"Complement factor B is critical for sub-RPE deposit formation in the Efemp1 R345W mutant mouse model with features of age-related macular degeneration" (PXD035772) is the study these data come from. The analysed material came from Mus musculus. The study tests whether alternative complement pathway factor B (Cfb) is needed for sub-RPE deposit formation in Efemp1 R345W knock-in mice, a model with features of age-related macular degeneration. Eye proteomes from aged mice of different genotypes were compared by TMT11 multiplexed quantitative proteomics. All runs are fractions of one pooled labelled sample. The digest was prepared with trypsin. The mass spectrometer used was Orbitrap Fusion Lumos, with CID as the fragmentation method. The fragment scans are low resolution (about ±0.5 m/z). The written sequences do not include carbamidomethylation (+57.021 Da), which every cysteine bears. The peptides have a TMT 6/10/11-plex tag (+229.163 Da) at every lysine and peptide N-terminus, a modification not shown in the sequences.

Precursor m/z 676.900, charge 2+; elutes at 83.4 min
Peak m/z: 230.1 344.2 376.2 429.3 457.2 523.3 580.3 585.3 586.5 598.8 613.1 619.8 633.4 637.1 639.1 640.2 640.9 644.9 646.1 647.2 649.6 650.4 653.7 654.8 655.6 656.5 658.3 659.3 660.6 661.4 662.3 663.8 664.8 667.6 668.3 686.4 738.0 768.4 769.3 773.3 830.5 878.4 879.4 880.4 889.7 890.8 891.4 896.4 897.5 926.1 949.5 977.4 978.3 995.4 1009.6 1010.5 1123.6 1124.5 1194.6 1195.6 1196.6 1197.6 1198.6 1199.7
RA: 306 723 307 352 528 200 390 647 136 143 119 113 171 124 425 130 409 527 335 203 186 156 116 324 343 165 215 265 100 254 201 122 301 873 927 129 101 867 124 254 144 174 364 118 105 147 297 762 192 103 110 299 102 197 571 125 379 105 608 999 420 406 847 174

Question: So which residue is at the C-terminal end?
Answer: Residue: lysine (K).

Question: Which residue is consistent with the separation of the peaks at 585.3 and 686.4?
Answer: It works out to 101.1, which fits threonine (T) (residue mass 101.0).

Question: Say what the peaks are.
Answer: 344.2 -> b1 | 376.2 -> y1 | 429.3 -> a2 | 457.2 -> b2 | 523.3 -> y2 | 580.3 -> y3 | 585.3 -> b3 | 586.5 -> b3 13C | 686.4 -> b4 | 768.4 -> y5 | 769.3 -> y5 13C | 773.3 -> b5 | 830.5 -> b6 | 878.4 -> y6-H2O | 896.4 -> y6 | 897.5 -> y6 13C | 949.5 -> a7 | 977.4 -> b7 | 978.3 -> b7 13C | 1009.6 -> y7 | 1010.5 -> y7 13C

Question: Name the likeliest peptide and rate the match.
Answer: NIQTSGFK
Chance of being right: 0.99